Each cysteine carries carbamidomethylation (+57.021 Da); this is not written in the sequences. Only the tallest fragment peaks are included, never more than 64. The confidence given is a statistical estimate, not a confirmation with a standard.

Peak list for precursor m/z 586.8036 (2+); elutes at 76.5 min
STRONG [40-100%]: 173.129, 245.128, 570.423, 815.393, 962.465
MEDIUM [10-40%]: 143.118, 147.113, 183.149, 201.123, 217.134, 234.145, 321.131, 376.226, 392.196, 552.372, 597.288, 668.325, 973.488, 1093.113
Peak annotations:
| m/z | ion |
|---|---|
| 147.113 | y1+ |
| 183.149 | a2+ |
| 217.134 | int. PF-CO |
| 234.145 | y2+ |
| 245.128 | int. PF |
| 392.196 | int. PFF |
| 597.288 | y5+ |
| 668.325 | y6+ |
| 815.393 | y7+ |
| 962.465 | y8+ |
Best match: IPFFATFDSK
Estimated confidence: 0.99
Mods: none
Formula: C58H81N11O15
Precursor mass error: +1.1 ppm
Intensity explained: 60%
Protein match: Calsequestrin-1 (Casq1, O09165)
Position in protein: 208-217
Protein's organism: Mus musculus

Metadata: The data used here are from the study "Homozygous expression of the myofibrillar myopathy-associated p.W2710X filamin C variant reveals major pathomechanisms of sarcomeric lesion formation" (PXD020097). Taxonomy: Mus musculus. The sample: material: soleus muscle fiber sarcoplasm, laser-microdissected; extract: tryptic digest. Digestion enzyme: trypsin. Instrument = Q Exactive.